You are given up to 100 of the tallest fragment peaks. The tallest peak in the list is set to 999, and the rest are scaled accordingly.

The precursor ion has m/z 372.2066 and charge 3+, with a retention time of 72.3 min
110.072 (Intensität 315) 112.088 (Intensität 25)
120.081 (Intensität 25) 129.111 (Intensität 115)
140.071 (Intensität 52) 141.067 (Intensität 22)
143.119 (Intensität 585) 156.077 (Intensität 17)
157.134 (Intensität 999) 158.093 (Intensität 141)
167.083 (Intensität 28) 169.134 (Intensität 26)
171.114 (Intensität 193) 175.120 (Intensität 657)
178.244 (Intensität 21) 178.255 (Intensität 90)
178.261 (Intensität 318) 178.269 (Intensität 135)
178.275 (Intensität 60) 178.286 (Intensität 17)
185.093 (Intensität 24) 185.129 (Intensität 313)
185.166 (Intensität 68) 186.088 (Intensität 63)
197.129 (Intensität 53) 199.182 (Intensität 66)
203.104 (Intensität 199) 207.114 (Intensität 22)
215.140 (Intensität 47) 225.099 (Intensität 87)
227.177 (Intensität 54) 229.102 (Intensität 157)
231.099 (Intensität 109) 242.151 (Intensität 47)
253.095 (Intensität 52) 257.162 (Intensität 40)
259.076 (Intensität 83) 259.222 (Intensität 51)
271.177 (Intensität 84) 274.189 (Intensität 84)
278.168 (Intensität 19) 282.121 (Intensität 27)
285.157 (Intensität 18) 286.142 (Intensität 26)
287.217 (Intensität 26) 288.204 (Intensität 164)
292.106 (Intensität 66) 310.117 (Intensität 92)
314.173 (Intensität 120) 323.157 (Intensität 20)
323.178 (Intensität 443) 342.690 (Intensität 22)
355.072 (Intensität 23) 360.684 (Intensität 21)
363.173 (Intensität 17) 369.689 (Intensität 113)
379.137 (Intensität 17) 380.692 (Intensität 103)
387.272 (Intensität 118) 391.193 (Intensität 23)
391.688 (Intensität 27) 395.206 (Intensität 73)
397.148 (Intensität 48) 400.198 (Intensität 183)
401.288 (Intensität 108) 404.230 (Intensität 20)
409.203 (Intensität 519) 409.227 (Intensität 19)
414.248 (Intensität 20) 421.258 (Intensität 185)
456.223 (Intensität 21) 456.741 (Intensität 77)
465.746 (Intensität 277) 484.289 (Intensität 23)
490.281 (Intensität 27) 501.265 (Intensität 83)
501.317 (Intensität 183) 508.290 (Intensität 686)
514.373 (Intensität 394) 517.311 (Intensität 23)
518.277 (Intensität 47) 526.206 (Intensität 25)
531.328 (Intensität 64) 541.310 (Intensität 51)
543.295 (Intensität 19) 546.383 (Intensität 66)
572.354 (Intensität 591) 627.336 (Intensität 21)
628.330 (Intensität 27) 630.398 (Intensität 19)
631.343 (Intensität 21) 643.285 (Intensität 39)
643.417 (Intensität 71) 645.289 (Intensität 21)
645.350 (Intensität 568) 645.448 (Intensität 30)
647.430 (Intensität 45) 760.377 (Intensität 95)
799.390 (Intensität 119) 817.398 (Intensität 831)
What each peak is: y1 = 175.120 | y2 = 274.189 | y3 = 421.258 | y4 = 508.290 | y5 = 645.350 | y5++ = 323.178 | y6 = 760.377 | y6++ = 380.692 | y7 = 817.398 | y7++ = 409.203 | y8++ = 465.746 | y9++ = 501.265 | b2 = 185.129 | y1-NH3 = 158.093 | y2-NH3 = 257.162 | y3-NH3 = 404.230 | y4-H2O = 490.281 | y5-H2O = 627.336 | y5-H2O++ = 314.173 | y7-H2O = 799.390 | y7-H2O++ = 400.198 | y8-H2O++ = 456.741 | a2 = 157.134 | int IG-CO = 143.119 | int IG = 171.114 | int HS = 225.099 | int AIG = 242.151 | int DH = 253.095 | int IGD = 286.142 | int GDH = 310.117 | int GDHS = 397.148 | imm(H) = 110.072 | imm(R-NH3) = 112.088 | imm(F) = 120.081
Peptide call: IAIGDHSFVR 99%
Molecular formula: C50H79N15O14 | Calculated monoisotopic mass: 1113.5931 Da | Intensity explained: 63% | Bond coverage: 9 of 9 | From protein: Probable acetyltransferase protein (RHE_CH00750, Q2KC72) | Stretches of unproven order: none

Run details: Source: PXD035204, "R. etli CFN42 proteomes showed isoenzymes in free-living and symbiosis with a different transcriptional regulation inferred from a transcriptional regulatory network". Material from Rhizobium etli CFN 42 was analysed. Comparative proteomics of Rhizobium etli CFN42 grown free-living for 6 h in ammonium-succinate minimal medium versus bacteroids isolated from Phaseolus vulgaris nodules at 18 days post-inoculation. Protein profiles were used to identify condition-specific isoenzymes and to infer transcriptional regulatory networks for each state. Experimental condition: strain: CFN42; material: bacteroids from root nodules; setting: symbiosis with Phaseolus vulgaris; time: 18 days post-inoculation. The protein sample was treated with trypsin for digestion. Recorded with HCD fragmentation (instrument: LTQ).